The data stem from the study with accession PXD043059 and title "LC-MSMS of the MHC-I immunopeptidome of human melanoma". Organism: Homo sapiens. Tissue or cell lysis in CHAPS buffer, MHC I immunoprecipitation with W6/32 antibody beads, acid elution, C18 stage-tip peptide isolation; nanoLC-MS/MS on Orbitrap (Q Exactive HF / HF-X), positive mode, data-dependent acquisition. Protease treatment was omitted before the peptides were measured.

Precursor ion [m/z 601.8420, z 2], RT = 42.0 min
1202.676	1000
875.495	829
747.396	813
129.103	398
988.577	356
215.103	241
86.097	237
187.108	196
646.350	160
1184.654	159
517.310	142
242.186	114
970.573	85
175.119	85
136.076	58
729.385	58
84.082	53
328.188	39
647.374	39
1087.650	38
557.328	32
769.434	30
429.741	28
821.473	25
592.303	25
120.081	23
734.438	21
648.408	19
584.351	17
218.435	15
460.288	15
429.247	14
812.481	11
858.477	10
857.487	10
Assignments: 175.119 [y1], 460.288 [y4], 517.310 [y5], 646.350 [y6], 747.396 [y7], 875.495 [y8], 988.577 [y9], 1087.650 [y10], 215.103 [b2], 328.188 [b3], 557.328 [b5], 729.385 [y7-H2O], 857.487 [y8-H2O], 858.477 [y8-NH3], 429.247 [y8-H2O^2+], 429.741 [y8-NH3^2+], 970.573 [y9-H2O], 187.108 [a2], 1202.676 [precursor], 242.186 [int. IK], 84.082 [imm K-NH3], 86.097 [imm L/I]
Likeliest peptide: DVIKTEGATLR (99%)
Chemical formula: C51H91N15O18
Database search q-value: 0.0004
Residues whose order the peaks leave open: A8-L10